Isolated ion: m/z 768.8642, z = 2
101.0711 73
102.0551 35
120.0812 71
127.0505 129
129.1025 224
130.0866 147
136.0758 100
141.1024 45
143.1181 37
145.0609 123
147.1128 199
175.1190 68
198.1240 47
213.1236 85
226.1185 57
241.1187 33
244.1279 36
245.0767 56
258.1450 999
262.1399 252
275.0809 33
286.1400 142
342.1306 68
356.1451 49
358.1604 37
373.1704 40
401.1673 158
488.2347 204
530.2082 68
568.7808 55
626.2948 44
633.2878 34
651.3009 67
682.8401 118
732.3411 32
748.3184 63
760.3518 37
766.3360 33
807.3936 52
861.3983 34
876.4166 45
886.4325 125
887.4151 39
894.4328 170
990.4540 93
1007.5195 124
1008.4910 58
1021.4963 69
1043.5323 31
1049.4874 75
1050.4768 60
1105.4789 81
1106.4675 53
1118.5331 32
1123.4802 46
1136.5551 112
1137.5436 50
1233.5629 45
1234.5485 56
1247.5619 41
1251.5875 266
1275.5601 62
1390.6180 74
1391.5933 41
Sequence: (+57.02)-DLDELSRYPEDK
ID confidence: 80%
Other contenders: D(+57.02)LDELSRYPEDK [5%]
Protein match: Matrin-3 (MATR3, P43243)
Protein positions: 121-132
Explained peaks, assuming the first:
mz,ion
147.1128,y1+
262.1399,y2+
488.2347,y4+
651.3009,y5+
807.3936,y6+
894.4328,y7+
1007.5195,y8+
1136.5551,y9+
568.7808,y9++
1251.5875,y10+
626.2948,y10++
682.8401,y11++
286.1400,b2+
401.1673,b3+
530.2082,b4+
886.4325,b7+
1049.4874,b8+
1390.6180,b11+
129.1025,y1-H2O+
130.0866,y1-NH3+
244.1279,y2-H2O+
633.2878,y5-H2O+
876.4166,y7-H2O+
1118.5331,y9-H2O+
1233.5629,y10-H2O+
1234.5485,y10-NH3+
145.0609,a1+
258.1450,a2+
373.1704,a3+
1021.4963,a8+
760.3518,precursor-NH3++
245.0767,int(DE)
342.1306,int(PED)
358.1604,int(LDE)
102.0551,imm(E)
136.0758,imm(Y)

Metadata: Species listed for the study: Escherichia coli and Homo sapiens. Experimental condition: strain: HEK-293; material: cells; method: Q Exactive, data-dependent HCD, unlabeled. The protease here was trypsin. The fragmentation method was HCD.